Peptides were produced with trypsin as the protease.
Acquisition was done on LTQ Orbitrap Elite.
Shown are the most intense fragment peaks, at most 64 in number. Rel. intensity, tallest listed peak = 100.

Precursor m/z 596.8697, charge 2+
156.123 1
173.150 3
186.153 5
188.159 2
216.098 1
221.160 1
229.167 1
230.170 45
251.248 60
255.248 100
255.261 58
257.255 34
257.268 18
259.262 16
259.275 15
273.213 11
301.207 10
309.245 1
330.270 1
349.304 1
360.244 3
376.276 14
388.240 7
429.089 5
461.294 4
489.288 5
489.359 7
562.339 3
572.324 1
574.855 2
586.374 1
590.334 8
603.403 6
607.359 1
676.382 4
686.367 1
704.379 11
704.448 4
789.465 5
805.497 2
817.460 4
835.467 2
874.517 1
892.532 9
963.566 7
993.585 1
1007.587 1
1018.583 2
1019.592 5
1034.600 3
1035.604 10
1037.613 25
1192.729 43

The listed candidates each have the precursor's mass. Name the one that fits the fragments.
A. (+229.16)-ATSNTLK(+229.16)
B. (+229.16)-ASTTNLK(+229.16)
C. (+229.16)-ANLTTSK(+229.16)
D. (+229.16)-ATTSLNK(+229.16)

B, peptide (+229.16)-ASTTNLK(+229.16).

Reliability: 99%
Ions assigned: y1+ = 376.276, y2+ = 489.359, y3+ = 603.403, y4+ = 704.448, y5+ = 805.497, y6+ = 892.532, b1+ = 301.207, b2+ = 388.240, b3+ = 489.288, b4+ = 590.334, b5+ = 704.379, b6+ = 817.460, y3-NH3+ = 586.374, y6-H2O+ = 874.517, b4-H2O+ = 572.324, b5-H2O+ = 686.367, a1+ = 273.213, a2+ = 360.244, a3+ = 461.294, a4+ = 562.339, a5+ = 676.382, a6+ = 789.465, parent+ = 1192.729, intact tag = 230.170